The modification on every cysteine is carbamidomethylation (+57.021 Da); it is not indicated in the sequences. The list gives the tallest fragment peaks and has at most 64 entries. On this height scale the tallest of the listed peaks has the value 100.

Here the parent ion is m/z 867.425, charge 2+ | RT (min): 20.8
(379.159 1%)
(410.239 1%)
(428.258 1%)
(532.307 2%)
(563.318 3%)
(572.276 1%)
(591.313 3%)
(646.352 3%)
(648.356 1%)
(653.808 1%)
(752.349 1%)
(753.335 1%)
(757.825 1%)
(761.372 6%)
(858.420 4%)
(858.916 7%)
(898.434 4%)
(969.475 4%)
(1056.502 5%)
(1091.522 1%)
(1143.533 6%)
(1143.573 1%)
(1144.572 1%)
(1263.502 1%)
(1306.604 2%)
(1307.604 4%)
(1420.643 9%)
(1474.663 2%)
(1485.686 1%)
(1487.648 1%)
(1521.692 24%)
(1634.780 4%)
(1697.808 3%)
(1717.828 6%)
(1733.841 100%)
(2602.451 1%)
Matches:
1. VITNYSSAHDNTGNLK [99%]
PTMs: none
Elemental formula: C73H116N22O27
Theoretical neutral mass: 1732.8380 Da
Bonds covered: 12 of 15
Neutral mass: 1732.835 Da
Order not fixed by the main ion series: T12-N14, L15-K16
Interpreted peaks: [(532.307, "y5"), (646.352, "y6"), (761.372, "y7"), (898.434, "y8"), (969.475, "y9"), (1056.502, "y10"), (1143.533, "y11"), (572.276, "y11++"), (1306.604, "y12"), (653.808, "y12++"), (1420.643, "y13"), (1521.692, "y14"), (1634.780, "y15"), (428.258, "b4"), (591.313, "b5"), (1474.663, "b14"), (752.349, "y14-H2O++"), (410.239, "b4-H2O"), (563.318, "a5"), (858.420, "prec-H2O++"), (858.916, "prec-NH3++"), (1733.841, "prec"), (379.159, "internal TNY")]

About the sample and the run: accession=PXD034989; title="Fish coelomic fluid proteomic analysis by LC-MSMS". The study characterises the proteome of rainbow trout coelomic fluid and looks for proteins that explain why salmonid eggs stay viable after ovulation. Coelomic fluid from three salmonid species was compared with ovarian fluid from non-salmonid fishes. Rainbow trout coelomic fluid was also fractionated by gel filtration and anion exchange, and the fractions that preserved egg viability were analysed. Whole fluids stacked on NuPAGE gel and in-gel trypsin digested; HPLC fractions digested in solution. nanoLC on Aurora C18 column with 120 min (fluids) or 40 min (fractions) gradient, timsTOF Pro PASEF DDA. Cleavage enzyme: trypsin. Instrument of acquisition: timsTOF Pro.